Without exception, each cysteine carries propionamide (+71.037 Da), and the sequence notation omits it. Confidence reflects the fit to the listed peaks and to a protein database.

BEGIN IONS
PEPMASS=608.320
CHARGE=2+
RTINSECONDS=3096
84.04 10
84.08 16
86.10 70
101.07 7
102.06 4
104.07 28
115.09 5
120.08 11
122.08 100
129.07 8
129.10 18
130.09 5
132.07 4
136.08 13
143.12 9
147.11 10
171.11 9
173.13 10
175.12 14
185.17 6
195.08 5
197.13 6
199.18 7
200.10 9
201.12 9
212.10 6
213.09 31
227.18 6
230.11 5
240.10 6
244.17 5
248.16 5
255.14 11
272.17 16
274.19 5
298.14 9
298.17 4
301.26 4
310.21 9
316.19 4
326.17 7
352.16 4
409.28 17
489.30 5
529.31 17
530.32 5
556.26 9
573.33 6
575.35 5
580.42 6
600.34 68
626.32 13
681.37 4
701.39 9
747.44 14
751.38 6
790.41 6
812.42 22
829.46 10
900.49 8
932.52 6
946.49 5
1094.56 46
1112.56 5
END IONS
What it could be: {"DSLAQQAVEVR": 0.99}
Theoretical neutral mass: 1214.6255 Da
Explained intensity: 20%
Bond coverage: 5 of 10
Precursor neutral mass: 1214.625 Da
Order not fixed by the main ion series: D1-L3, A7-E9
Explained peaks:
mz,ion
84.04,imm(E-18)
86.10,imm(L/I)
101.07,imm(Q)
102.06,imm(E)
175.12,y1
274.19,y2
298.14,b3-18
573.33,y5
812.42,y7-17
829.46,y7
900.49,y8

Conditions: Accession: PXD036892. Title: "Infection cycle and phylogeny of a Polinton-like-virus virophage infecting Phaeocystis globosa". The proteins were cleaved with trypsin. Fragmented by HCD.